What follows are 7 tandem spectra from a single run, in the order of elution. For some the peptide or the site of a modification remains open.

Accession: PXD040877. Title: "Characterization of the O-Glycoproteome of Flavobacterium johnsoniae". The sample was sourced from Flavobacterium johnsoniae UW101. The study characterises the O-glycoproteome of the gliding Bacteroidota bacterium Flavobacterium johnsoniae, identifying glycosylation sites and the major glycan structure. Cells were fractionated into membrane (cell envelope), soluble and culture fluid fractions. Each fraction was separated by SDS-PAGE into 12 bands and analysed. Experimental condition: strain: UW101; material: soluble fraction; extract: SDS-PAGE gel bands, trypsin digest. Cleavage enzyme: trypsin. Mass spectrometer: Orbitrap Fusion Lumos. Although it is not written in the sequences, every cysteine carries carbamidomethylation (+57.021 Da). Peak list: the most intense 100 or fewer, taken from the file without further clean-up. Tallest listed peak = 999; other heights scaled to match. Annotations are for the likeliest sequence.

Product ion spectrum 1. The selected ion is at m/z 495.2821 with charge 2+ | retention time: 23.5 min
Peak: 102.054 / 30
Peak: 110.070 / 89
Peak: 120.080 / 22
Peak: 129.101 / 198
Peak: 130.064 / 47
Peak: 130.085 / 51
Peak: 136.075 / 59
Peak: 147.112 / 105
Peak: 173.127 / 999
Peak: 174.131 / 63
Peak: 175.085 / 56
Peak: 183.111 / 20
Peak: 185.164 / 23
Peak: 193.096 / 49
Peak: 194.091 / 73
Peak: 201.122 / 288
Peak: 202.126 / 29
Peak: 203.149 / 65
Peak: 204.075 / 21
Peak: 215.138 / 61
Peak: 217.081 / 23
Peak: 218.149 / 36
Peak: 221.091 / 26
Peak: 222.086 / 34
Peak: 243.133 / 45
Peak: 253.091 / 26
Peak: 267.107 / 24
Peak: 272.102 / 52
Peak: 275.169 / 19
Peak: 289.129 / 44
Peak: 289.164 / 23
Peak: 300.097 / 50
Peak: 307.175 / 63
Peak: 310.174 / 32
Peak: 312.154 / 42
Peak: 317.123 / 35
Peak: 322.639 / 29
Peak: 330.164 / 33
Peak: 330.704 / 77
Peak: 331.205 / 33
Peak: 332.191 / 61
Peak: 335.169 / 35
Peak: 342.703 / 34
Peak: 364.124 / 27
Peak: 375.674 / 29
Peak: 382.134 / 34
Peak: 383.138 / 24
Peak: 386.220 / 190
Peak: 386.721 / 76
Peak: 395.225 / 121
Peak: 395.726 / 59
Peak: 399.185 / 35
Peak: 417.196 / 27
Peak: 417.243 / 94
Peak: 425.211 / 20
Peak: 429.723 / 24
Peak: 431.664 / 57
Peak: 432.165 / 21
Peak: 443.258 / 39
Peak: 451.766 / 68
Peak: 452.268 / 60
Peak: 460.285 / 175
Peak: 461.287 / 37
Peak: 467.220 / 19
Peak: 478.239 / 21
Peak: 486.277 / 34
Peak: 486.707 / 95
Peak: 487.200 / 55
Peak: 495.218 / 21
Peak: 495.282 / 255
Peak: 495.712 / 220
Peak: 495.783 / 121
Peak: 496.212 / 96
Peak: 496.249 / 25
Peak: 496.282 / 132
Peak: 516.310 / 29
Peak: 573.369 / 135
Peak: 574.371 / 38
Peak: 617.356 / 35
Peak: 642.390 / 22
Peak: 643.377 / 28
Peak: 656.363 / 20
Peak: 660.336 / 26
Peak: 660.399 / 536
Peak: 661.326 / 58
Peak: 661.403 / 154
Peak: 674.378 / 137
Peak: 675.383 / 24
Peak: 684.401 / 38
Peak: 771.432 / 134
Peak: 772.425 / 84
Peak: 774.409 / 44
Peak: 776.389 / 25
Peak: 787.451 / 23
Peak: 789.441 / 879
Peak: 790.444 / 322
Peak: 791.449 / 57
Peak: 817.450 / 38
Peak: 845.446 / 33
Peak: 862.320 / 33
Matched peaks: 203.149 -> y1; 332.191 -> y2; 460.285 -> y3; 573.369 -> y4; 660.399 -> y5; 330.704 -> y5²⁺; 789.441 -> y6; 395.225 -> y6²⁺; 451.766 -> y7²⁺; 201.122 -> b2; 330.164 -> b3; 417.196 -> b4; 443.258 -> y3-NH3; 642.390 -> y5-H2O; 643.377 -> y5-NH3; 771.432 -> y6-H2O; 386.220 -> y6-H2O²⁺; 183.111 -> b2-H2O; 312.154 -> b3-H2O; 399.185 -> b4-H2O; 173.127 -> a2; 486.277 -> prec-H2O²⁺; 495.282 -> prec²⁺; 215.138 -> internal-LE-CO; 217.081 -> internal-ES; 243.133 -> internal-LE; 102.054 -> E immonium; 174.131 -> a2 M+1; 202.126 -> b2 M+1; 331.205 -> y5²⁺ M+1; 386.721 -> y6-H2O²⁺ M+1; 395.726 -> y6²⁺ M+1; 452.268 -> y7²⁺ M+1; 461.287 -> y3 M+1; 495.783 -> prec²⁺ M+1; 496.282 -> prec²⁺ M+2; 574.371 -> y4 M+1; 661.403 -> y5 M+1; 790.444 -> y6 M+1; 791.449 -> y6 M+2
Shortlist:
  SLESLKER(me2)	90%
Formula: C42H76N12O15; Backbone bonds with an ion: 7 of 7

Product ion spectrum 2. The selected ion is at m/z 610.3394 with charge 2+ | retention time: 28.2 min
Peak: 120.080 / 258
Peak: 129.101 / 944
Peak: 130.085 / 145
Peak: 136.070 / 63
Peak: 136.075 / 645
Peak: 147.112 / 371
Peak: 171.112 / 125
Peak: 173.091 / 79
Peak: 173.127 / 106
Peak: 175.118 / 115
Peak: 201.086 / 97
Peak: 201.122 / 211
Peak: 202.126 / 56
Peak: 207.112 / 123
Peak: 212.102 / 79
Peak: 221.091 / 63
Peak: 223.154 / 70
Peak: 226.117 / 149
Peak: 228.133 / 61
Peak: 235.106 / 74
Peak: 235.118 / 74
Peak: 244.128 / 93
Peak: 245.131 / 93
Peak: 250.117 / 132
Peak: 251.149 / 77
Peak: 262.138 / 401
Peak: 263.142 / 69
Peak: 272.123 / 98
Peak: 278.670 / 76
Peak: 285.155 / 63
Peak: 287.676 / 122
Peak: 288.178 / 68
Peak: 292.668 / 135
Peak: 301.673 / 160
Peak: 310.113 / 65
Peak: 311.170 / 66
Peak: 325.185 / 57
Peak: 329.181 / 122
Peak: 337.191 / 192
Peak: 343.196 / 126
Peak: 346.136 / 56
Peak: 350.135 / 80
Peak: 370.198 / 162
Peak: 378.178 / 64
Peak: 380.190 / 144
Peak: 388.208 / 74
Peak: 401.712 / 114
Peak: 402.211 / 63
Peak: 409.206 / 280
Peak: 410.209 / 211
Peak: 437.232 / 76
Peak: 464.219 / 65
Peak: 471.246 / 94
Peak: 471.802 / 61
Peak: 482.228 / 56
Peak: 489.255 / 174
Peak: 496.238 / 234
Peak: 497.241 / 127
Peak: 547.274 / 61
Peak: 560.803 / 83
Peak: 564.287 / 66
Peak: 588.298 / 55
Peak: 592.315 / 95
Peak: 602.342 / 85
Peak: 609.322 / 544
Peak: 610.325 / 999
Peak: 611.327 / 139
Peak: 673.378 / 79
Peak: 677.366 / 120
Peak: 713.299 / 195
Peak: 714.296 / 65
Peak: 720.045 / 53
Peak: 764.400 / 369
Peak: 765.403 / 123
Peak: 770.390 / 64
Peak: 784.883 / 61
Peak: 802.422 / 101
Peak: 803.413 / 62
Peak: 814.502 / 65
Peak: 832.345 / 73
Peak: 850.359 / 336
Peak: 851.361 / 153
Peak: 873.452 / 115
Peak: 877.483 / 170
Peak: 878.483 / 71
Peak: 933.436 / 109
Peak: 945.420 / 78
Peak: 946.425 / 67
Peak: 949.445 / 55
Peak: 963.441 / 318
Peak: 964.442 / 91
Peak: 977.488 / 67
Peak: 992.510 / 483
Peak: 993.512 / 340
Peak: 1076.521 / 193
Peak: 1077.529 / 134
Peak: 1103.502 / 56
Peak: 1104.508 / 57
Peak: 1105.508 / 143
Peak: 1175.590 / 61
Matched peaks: 175.118 -> y1; 564.287 -> y5; 677.366 -> y6; 764.400 -> y7; 877.483 -> y8; 992.510 -> y9; 560.803 -> y10²⁺; 343.196 -> b3; 325.185 -> b3-H2O; 765.403 -> y7 M+1; 878.483 -> y8 M+1; 993.512 -> y9 M+1
Shortlist:
  VKDISLAAW(kyn)GR	25%

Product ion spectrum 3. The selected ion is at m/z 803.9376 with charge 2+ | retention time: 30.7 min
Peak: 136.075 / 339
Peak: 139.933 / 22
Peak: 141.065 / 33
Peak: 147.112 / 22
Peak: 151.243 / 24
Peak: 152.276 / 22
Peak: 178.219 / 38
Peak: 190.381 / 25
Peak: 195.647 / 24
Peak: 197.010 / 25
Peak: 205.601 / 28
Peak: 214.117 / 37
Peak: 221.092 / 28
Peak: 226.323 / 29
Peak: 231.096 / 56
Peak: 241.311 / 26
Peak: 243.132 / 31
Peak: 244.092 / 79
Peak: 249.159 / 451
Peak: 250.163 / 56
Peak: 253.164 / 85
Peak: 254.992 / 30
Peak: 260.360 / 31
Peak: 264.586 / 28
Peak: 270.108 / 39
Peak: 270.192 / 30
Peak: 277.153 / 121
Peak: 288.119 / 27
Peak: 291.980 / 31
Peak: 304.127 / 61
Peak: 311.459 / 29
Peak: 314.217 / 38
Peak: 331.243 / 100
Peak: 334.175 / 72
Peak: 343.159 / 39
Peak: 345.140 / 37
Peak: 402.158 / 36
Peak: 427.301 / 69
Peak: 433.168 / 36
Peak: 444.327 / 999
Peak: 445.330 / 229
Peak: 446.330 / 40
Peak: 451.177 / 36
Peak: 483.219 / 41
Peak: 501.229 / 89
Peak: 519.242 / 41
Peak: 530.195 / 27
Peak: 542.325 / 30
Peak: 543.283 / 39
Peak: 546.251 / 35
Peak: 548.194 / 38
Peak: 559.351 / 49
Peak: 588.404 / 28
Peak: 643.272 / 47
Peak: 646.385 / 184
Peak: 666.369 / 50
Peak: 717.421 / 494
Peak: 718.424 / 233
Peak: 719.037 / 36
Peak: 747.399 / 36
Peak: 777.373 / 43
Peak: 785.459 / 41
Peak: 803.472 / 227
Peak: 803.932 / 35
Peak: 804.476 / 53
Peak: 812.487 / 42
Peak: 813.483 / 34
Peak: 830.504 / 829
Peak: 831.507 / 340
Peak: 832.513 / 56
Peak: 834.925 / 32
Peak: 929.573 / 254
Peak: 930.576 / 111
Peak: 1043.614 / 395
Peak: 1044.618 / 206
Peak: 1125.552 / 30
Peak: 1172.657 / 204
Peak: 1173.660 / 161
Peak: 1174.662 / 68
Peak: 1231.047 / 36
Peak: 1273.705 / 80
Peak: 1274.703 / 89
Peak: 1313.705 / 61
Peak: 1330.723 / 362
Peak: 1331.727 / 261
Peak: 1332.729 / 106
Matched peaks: 147.112 -> y1; 331.243 -> y2; 444.327 -> y3; 559.351 -> y4; 646.385 -> y5; 717.421 -> y6; 830.504 -> y7; 929.573 -> y8; 1043.614 -> y9; 1172.657 -> y10; 1273.705 -> y11; 1330.723 -> y12; 747.399 -> y13²⁺; 277.153 -> b2; 334.175 -> b3; 777.373 -> b7; 314.217 -> y2-NH3; 427.301 -> y3-NH3; 542.325 -> y4-NH3; 812.487 -> y7-H2O; 1313.705 -> y12-NH3; 546.251 -> b5-H2O; 249.159 -> a2; 214.117 -> internal-NV; 221.092 -> internal-YG; 231.096 -> internal-TE; 244.092 -> internal-EN; 270.108 -> internal-GTE-H2O; 288.119 -> internal-GTE; 343.159 -> internal-ENV; 345.140 -> internal-TEN; 402.158 -> internal-GTEN; 451.177 -> internal-YGTE; 136.075 -> Y immonium; 250.163 -> a2 M+1; 445.330 -> y3 M+1; 446.330 -> y3 M+2; 718.424 -> y6 M+1; 831.507 -> y7 M+1; 832.513 -> y7 M+2; 930.576 -> y8 M+1; 1044.618 -> y9 M+1; 1173.660 -> y10 M+1; 1174.662 -> y10 M+2; 1274.703 -> y11 M+1; 1331.727 -> y12 M+1; 1332.729 -> y12 M+2
Shortlist:
  LYGTENVIASDIR(me2)K	90%
Formula: C71H119N19O23; Backbone bonds with an ion: 13 of 13

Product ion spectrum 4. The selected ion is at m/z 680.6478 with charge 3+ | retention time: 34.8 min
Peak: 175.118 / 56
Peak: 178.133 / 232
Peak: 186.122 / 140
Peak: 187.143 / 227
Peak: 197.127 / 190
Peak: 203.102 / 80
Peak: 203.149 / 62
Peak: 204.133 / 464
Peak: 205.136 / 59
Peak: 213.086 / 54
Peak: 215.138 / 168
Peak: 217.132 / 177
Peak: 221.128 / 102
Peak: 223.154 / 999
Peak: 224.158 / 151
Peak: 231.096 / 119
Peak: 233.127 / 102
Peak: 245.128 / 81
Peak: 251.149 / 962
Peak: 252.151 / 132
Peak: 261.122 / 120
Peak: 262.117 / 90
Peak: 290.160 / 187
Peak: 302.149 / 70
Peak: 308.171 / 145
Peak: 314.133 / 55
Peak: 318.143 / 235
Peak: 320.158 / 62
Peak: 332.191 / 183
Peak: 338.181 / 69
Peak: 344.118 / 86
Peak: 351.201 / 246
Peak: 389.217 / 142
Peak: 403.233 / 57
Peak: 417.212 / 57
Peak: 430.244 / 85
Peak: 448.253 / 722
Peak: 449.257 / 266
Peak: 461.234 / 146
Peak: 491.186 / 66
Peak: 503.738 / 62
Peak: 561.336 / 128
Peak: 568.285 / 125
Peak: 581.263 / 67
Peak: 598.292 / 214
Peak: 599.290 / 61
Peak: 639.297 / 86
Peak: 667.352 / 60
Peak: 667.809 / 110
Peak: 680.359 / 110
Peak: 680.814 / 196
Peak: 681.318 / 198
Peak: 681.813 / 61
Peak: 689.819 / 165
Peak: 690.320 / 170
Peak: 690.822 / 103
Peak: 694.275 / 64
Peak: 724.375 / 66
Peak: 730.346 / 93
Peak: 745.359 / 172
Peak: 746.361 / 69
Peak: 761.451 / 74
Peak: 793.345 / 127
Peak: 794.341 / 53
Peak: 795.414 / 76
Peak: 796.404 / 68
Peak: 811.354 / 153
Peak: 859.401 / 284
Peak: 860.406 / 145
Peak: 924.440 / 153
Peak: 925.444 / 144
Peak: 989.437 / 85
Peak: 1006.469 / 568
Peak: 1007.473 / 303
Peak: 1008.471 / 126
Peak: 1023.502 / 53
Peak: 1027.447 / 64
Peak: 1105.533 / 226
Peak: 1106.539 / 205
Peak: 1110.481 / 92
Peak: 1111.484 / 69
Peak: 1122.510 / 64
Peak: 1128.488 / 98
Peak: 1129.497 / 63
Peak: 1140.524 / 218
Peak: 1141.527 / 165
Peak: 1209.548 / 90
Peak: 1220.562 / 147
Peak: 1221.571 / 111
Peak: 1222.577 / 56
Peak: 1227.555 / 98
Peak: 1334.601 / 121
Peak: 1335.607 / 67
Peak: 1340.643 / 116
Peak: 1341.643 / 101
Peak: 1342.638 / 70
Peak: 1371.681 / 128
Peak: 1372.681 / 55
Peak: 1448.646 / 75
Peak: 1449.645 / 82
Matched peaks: 203.149 -> y1; 332.191 -> y2; 461.234 -> y3; 598.292 -> y4; 745.359 -> y5; 859.401 -> y6; 1006.469 -> y7; 503.738 -> y7²⁺; 1105.533 -> y8; 1220.562 -> y9; 1334.601 -> y10; 667.809 -> y10²⁺; 1448.646 -> y11; 215.138 -> b2; 186.122 -> y1-NH3; 581.263 -> y4-NH3; 989.437 -> y7-NH3; 197.127 -> b2-H2O; 187.143 -> a2; 344.118 -> internal-NND; 491.186 -> internal-FNND; 599.290 -> y4 M+1; 746.361 -> y5 M+1; 860.406 -> y6 M+1; 1007.473 -> y7 M+1; 1008.471 -> y7 M+2; 1106.539 -> y8 M+1; 1221.571 -> y9 M+1; 1222.577 -> y9 M+2; 1335.607 -> y10 M+1; 1449.645 -> y11 M+1
Shortlist:
  LTETFNNDVFNFHEER(me2)	90%
Formula: C91H130N24O30; Backbone bonds with an ion: 12 of 15

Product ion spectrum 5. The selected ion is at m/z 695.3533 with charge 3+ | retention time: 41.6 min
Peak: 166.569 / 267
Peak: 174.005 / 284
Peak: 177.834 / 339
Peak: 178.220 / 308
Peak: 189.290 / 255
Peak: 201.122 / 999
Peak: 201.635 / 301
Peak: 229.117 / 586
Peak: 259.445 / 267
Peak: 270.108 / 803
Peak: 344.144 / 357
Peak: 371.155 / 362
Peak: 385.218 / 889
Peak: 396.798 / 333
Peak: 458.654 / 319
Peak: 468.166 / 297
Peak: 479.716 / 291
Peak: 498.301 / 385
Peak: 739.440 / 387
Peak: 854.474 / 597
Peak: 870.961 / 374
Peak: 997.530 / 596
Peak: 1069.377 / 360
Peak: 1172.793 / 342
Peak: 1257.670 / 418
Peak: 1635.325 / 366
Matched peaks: 385.218 -> y3; 498.301 -> y4; 739.440 -> y6; 854.474 -> y7; 997.530 -> y8; 1257.670 -> y10; 870.961 -> y15²⁺; 229.117 -> b2; 344.144 -> b3; 201.122 -> a2; 270.108 -> internal-DPG; 371.155 -> internal-PGDT
Shortlist:
  VEDPGDTLFLE(me)DQLIHTK	40%

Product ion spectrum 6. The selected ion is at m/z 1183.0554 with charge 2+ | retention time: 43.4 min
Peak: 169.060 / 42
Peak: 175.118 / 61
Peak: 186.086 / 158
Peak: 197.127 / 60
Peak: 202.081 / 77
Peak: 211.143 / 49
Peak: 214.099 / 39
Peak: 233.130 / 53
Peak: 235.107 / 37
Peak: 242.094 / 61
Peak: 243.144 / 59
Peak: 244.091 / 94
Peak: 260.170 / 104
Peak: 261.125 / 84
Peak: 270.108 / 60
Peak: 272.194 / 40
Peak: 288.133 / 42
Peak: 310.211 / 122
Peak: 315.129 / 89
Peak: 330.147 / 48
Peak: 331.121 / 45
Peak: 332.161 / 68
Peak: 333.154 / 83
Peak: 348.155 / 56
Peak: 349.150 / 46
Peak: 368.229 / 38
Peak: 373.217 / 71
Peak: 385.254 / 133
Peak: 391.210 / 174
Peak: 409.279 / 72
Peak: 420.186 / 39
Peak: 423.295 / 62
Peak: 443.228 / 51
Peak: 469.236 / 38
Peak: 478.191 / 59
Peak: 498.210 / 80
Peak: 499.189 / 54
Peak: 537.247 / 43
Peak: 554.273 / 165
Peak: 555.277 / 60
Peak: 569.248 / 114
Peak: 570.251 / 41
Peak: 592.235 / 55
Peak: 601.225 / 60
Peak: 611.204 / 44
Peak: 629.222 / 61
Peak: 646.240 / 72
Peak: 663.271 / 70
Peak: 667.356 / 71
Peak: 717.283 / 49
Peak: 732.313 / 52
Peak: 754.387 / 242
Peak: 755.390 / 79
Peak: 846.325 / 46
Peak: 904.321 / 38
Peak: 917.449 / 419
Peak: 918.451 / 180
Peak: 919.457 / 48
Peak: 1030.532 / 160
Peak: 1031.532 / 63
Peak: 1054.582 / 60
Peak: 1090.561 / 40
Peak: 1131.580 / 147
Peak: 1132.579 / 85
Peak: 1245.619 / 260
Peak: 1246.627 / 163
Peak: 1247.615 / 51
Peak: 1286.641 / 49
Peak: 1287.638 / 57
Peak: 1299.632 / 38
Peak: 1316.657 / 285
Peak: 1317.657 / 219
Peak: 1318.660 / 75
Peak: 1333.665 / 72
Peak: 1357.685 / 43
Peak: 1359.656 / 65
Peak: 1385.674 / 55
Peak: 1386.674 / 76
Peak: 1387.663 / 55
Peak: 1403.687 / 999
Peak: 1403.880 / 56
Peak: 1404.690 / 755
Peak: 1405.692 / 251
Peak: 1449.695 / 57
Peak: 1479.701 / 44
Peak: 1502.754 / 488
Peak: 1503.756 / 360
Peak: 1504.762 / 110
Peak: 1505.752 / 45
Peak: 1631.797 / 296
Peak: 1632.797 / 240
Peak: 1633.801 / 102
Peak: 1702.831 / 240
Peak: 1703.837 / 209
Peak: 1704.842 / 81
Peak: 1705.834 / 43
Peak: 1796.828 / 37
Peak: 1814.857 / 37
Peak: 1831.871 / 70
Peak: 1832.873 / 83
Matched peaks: 260.170 -> y2; 391.210 -> y3; 554.273 -> y4; 667.356 -> y5; 754.387 -> y6; 917.449 -> y7; 1030.532 -> y8; 1131.580 -> y9; 1245.619 -> y10; 1316.657 -> y11; 1403.687 -> y12; 1502.754 -> y13; 1631.797 -> y14; 1702.831 -> y15; 1831.871 -> y16; 186.086 -> b2; 333.154 -> b3; 420.186 -> b4; 663.271 -> b6; 243.144 -> y2-NH3; 537.247 -> y4-NH3; 1299.632 -> y11-NH3; 1385.674 -> y12-H2O; 1386.674 -> y12-NH3; 169.060 -> b2-NH3; 646.240 -> b6-NH3; 717.283 -> b7-NH3; 846.325 -> b8-NH3; 202.081 -> internal-SN; 235.107 -> internal-FS; 244.091 -> internal-NE; 315.129 -> internal-NEA; 331.121 -> internal-SNE; 349.150 -> internal-NFS; 478.191 -> internal-FSNE; 555.277 -> y4 M+1; 755.390 -> y6 M+1; 918.451 -> y7 M+1; 919.457 -> y7 M+2; 1031.532 -> y8 M+1; 1132.579 -> y9 M+1; 1246.627 -> y10 M+1; 1317.657 -> y11 M+1; 1318.660 -> y11 M+2; 1404.690 -> y12 M+1; 1405.692 -> y12 M+2; 1503.756 -> y13 M+1; 1504.762 -> y13 M+2; 1632.797 -> y14 M+1; 1633.801 -> y14 M+2; 1703.837 -> y15 M+1; 1704.842 -> y15 M+2; 1705.834 -> y15 M+3; 1832.873 -> y16 M+1
Shortlist:
  ANFSNEAEVSANTIYSLYMGR(me2)	60%

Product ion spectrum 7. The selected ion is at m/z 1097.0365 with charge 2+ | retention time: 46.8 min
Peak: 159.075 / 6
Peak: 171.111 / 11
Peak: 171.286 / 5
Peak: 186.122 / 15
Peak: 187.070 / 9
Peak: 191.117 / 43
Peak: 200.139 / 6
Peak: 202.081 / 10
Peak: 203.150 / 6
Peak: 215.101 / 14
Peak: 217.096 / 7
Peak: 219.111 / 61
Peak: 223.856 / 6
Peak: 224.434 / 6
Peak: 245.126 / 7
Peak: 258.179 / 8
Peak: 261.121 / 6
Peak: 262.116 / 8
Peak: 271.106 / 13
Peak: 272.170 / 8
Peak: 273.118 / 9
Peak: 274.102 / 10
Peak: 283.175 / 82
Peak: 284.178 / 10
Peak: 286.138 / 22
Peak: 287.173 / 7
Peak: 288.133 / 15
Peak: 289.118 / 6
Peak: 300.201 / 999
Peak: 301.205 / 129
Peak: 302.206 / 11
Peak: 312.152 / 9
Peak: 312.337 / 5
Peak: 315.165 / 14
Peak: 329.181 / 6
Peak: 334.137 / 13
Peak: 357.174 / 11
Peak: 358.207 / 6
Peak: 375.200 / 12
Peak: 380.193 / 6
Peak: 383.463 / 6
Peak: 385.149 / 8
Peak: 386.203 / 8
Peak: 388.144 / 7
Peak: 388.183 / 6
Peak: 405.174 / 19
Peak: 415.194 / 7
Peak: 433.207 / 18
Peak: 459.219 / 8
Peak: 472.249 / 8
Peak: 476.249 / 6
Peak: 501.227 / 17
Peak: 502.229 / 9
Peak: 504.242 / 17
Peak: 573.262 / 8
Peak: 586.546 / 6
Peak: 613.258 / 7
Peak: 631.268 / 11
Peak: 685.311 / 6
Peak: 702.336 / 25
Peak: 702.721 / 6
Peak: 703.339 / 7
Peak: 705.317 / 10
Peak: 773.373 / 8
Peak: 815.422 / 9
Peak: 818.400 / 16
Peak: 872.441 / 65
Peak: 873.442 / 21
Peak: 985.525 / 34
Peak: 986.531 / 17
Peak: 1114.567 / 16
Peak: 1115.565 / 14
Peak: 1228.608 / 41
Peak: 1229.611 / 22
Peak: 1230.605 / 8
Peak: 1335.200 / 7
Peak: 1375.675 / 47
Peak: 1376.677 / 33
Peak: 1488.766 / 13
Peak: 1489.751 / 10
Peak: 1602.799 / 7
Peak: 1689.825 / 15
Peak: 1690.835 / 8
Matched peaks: 203.150 -> y1; 300.201 -> y2; 472.249 -> y4; 702.336 -> y6; 815.422 -> y7; 872.441 -> y8; 985.525 -> y9; 1114.567 -> y10; 1228.608 -> y11; 1375.675 -> y12; 1488.766 -> y13; 1602.799 -> y14; 1689.825 -> y15; 219.111 -> b2; 433.207 -> b4; 504.242 -> b5; 705.317 -> b7; 818.400 -> b8; 186.122 -> y1-NH3; 283.175 -> y2-NH3; 685.311 -> y6-NH3; 415.194 -> b4-H2O; 573.262 -> b6-H2O; 191.117 -> a2; 476.249 -> a5; 159.075 -> internal-AS; 171.111 -> internal-AV; 187.070 -> internal-DA; 202.081 -> internal-SN; 215.101 -> internal-VD; 262.116 -> internal-FN; 273.118 -> internal-ASN; 274.102 -> internal-DAS; 286.138 -> internal-AVD; 315.165 -> internal-SNL; 357.174 -> internal-NEI; 375.200 -> internal-NLF; 386.203 -> internal-ASNL; 388.144 -> internal-DASN; 284.178 -> y2-NH3 M+1; 301.205 -> y2 M+1; 302.206 -> y2 M+2; 703.339 -> y6 M+1; 873.442 -> y8 M+1; 986.531 -> y9 M+1; 1115.565 -> y10 M+1; 1229.611 -> y11 M+1; 1230.605 -> y11 M+2; 1376.677 -> y12 M+1; 1690.835 -> y15 M+1
Shortlist:
  FAVDASNLFNEIGLTEGDPR(me2)	90%
Formula: C97H149N25O33; Backbone bonds with an ion: 15 of 19